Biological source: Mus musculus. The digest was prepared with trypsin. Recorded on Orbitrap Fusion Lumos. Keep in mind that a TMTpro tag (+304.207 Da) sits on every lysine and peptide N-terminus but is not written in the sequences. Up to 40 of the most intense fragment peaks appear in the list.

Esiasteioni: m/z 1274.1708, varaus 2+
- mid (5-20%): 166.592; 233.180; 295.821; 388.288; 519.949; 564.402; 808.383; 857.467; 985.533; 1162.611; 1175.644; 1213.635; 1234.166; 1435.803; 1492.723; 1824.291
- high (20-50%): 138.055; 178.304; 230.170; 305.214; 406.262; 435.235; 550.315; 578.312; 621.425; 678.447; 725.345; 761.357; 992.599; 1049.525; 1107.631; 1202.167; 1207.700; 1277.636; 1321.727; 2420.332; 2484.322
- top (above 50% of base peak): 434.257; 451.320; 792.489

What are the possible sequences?
EGSM(+15.99)M(+15.99)LQIDVDTVNGGLK
Confidence in the match: 99%

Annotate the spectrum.
mz,ion
451.32,y1
564.40,y2
621.43,y3
678.45,y4
792.49,y5
992.60,y7
1107.63,y8
1321.73,y10
434.26,b1
578.31,b3
725.35,b4
808.38,b5-CH4SO
1049.53,b7-CH4SO
1162.61,b8-CH4SO
1277.64,b9-CH4SO
406.26,a1
550.32,a3
305.21,cleaved tag

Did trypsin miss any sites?
No site was missed.

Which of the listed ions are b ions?
b1, b3 and b4.

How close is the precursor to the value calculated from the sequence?
+2.1 ppm, based on a calculated m/z of 1274.1681.